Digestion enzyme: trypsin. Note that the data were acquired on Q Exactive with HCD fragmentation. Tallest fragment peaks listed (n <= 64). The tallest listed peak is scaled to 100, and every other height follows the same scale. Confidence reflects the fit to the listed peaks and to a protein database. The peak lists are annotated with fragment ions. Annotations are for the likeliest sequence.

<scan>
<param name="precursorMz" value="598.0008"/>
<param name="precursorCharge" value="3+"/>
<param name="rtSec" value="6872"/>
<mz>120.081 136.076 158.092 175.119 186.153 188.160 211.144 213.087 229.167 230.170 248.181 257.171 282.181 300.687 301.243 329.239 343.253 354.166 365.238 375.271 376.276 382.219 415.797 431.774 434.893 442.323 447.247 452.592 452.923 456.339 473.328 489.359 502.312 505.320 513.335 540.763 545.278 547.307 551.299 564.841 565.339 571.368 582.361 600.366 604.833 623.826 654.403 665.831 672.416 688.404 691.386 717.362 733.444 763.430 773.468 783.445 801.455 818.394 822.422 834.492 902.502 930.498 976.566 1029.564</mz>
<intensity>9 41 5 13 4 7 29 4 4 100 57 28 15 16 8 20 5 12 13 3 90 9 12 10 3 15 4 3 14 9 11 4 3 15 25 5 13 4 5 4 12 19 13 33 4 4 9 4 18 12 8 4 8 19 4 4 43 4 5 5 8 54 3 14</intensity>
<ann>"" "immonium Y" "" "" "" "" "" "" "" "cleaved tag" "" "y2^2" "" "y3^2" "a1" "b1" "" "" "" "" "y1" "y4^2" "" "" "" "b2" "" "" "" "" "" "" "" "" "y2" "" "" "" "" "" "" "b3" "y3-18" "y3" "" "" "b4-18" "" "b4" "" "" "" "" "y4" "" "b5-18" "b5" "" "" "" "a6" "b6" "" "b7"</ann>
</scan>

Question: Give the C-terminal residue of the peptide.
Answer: Lysine, K.

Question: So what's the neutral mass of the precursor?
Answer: The m/z less the proton mass (1.00728), all multiplied by 3, is 1790.981 Da.

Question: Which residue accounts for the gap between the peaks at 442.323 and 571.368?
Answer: Gap of 129.045 observed, consistent with residue mass 129.043 for glutamate (E).

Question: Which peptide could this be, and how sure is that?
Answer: [TMT6plex]-VLETEEVYSHK[TMT6plex] 99%